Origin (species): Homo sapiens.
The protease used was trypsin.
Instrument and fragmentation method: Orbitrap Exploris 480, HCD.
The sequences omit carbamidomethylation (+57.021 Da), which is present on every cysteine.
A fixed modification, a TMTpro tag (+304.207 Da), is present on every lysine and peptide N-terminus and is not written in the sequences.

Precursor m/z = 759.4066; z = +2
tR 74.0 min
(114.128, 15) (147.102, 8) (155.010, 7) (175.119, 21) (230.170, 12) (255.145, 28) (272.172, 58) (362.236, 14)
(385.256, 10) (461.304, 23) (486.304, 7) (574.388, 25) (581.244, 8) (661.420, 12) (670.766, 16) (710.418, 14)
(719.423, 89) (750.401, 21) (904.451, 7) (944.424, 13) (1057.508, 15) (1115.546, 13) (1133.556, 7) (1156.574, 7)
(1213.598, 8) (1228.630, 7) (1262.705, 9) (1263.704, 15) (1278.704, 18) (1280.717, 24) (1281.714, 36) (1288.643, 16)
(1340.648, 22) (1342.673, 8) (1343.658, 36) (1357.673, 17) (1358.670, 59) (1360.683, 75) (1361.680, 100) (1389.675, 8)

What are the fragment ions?
m/z 175.12: y1
m/z 255.15: y2-NH3
m/z 272.17: y2
m/z 362.24: b1
m/z 385.26: y3
m/z 461.30: b2
m/z 486.30: y4
m/z 574.39: b3
m/z 661.42: b4
m/z 710.42: prec-H3PO4++
m/z 750.40: prec-H2O++
m/z 904.45: b5
m/z 944.42: y7
m/z 1057.51: y8
m/z 1115.55: b7-H2O
m/z 1133.56: b7
m/z 1156.57: y9
m/z 1228.63: b8-H2O

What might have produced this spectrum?
#1 GVISY[+79.9663]QTLPR (confidence 99%)

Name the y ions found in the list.
y1, y2, y3, y4, y7, y8 and y9.

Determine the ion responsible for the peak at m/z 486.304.
The ion observed at m/z 486.304 is y4. It represents the last 4 residues (TLPR), charge 1+.

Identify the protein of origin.
Pleckstrin homology domain-containing family A member 5 (PLEKHA5, Q9HAU0), residues 432 to 441.

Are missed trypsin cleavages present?
There are none.